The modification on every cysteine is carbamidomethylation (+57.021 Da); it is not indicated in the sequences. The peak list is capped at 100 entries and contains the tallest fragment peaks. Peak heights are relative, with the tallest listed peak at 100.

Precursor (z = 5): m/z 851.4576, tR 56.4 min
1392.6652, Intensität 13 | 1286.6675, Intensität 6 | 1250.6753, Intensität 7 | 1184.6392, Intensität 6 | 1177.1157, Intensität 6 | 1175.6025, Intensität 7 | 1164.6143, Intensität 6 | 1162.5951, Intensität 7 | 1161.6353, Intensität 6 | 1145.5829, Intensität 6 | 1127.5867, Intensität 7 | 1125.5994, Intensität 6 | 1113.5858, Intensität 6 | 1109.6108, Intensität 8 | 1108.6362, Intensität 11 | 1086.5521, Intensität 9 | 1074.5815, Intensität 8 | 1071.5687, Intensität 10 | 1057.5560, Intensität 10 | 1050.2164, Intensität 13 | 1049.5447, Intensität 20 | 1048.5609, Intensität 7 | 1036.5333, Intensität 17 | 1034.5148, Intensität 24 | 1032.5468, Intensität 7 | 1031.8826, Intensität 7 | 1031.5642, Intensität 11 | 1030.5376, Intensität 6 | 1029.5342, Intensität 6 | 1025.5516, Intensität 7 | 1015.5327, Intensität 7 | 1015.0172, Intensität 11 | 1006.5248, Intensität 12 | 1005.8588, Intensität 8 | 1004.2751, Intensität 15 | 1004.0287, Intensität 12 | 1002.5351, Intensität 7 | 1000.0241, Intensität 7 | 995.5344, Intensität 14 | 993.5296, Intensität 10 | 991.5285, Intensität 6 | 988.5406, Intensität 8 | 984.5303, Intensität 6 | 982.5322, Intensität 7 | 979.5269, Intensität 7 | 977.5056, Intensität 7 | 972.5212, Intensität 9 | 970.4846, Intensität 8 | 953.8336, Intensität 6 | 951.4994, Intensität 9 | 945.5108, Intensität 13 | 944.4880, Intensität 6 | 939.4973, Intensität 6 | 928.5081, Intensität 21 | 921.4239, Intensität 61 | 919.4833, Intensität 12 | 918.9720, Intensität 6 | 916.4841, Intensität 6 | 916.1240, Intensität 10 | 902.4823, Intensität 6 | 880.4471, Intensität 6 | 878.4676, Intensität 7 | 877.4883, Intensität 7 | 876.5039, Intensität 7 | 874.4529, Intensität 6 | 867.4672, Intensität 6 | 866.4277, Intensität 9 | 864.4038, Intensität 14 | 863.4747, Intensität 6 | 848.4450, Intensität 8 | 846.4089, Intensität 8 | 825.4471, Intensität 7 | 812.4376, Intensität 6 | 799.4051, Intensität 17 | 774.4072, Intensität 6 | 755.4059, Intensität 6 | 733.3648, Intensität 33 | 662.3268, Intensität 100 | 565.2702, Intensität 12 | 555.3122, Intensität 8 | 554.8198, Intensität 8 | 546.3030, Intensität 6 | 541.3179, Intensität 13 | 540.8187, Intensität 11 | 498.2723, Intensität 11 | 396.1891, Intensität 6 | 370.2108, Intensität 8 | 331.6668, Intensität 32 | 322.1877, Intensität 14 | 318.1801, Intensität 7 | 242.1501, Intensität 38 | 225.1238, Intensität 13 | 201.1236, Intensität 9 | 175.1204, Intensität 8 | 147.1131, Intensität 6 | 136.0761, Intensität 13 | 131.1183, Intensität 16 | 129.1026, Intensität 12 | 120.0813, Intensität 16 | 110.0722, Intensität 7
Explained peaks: y6 at 662.3268 | y9 at 921.4239 | b2 at 242.1501 | y7 at 733.3648 | y6^2+ at 331.6668 | y10 at 1034.5148 | imm. F at 120.0813 | y8 at 864.4038 | b9 at 995.5344 | y2 at 322.1877 | y13 at 1392.6652 | b2-NH3 at 225.1238 | y5 at 565.2702 | b9^2+ at 498.2723 | b10 at 1108.6362 | b10^2+ at 554.8198 | y8-H2O at 846.4089 | b3 at 370.2108 | y1 at 175.1204 | b19-NH3^2+ at 1048.5609 | b16^2+ at 878.4676 | y21^2+ at 1127.5867 | imm. H at 110.0722 | b18-H2O^2+ at 991.5285 | b10-NH3^2+ at 546.3030 | b20^2+ at 1113.5858
Shortlist:
  LQQAVRQNGLMSGLMQMLLLKVSAHITEQLGMAPGGEFR: fairly high
Error: +9.7 ppm
Matched intensity: 43%
Protein: TraB domain-containing protein (TRABD, Q9H4I3)
Protein positions: 134-172
Protein's organism: Homo sapiens
Stretches of unproven order: L1-Q2, A4-G9, M11-Q16, M17-L18, K21-I26, T27-Q29, G35-E37

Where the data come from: Taxonomy: Homo sapiens. The protease here was trypsin. Precursors were fragmented using HCD.